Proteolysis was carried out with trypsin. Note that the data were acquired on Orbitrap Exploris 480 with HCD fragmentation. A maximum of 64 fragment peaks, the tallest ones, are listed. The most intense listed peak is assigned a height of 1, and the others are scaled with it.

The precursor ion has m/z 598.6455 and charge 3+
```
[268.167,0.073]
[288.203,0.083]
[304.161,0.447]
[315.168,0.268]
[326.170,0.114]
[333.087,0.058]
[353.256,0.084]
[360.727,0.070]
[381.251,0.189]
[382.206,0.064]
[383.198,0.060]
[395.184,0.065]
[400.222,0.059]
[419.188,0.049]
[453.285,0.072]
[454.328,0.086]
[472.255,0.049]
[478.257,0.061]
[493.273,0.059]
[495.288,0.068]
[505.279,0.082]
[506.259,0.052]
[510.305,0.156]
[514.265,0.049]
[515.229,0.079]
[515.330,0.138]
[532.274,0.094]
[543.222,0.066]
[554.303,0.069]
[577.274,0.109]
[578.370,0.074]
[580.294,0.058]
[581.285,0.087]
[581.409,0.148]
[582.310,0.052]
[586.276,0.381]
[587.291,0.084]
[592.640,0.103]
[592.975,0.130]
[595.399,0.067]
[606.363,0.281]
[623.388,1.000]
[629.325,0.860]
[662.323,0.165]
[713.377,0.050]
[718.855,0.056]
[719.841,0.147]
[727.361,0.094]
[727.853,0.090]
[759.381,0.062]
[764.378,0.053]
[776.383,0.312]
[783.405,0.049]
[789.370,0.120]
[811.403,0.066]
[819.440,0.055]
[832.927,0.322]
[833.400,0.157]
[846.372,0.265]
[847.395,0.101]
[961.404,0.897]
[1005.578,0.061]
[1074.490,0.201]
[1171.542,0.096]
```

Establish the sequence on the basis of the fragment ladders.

The precursor m/z of 598.6455 at charge 3+ translates to a neutral mass of 1792.915 Da.

y-ion ladder, read starting at the C-terminus, from H2O plus a proton (19.018):
y2 304.161: +285.143 = a gap, perhaps E + R, or V + W
y3 419.188: +115.027 = D
y4 532.274: +113.086 = L/I
y5 629.325: +97.051 = P
y6 789.370: +160.045 = C(+57.02)
y7 846.372: +57.002 = G
y8 961.404: +115.032 = maybe D
y9 1074.490: +113.086 = L/I
y10 1171.542: +97.052 = P
From the last y ion up to MH+: 622.38 = an unresolved gap

From a start of one proton (1.007), the b ions read from the N-terminal end:
b ion 453.285: +452.278 = an unresolved gap
b ion 510.305: +57.020 = G
b ion 623.388: +113.083 = L/I
b ion 1005.578: +382.190 = an unresolved gap

These steps get as far as [452.278]GLPL[115.032]GC[Carbamidomethyl]PLD[285.143], leaving the gaps open. Leu and Ile weigh the same, so both are written L.

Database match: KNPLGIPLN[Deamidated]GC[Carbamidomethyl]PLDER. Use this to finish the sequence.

KNPL weighs 452.275, for the gap of 452.278.
N[Deamidated] weighs 115.027, for the gap of 115.032.
ER weighs 285.144, for the gap of 285.143.
The peptide's calculated mass is 1792.914 Da.

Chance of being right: 0.99
Fragment assignments: internal-PLG = 268.17, y(2) = 304.16, y(5)^2 = 315.17, internal-PLN[Deamidated] = 326.17, internal-N[Deamidated]GC[Carbamidomethyl] = 333.09, b(7)^2 = 360.73, internal-PLGI = 381.25, internal-NPLG = 382.21, y(6)^2 = 395.18, y(3) = 419.19, b(4) = 453.29, b(5)-17 = 493.27, b(5) = 510.31, y(4)-18 = 514.27, y(4) = 532.27, internal-PLN[Deamidated]GC[Carbamidomethyl] = 543.22, y(10)-18^2 = 577.27, y(10)^2 = 586.28, parent-18^3 = 592.64, parent-17^3 = 592.98, b(6)-17 = 606.36, b(6) = 623.39, y(5) = 629.33, y(12)-18^2 = 662.32, y(13)-18^2 = 718.86, y(14)^2 = 776.38, y(6) = 789.37, y(7) = 846.37, y(8) = 961.40, b(10) = 1005.58, y(9) = 1074.49, y(10) = 1171.54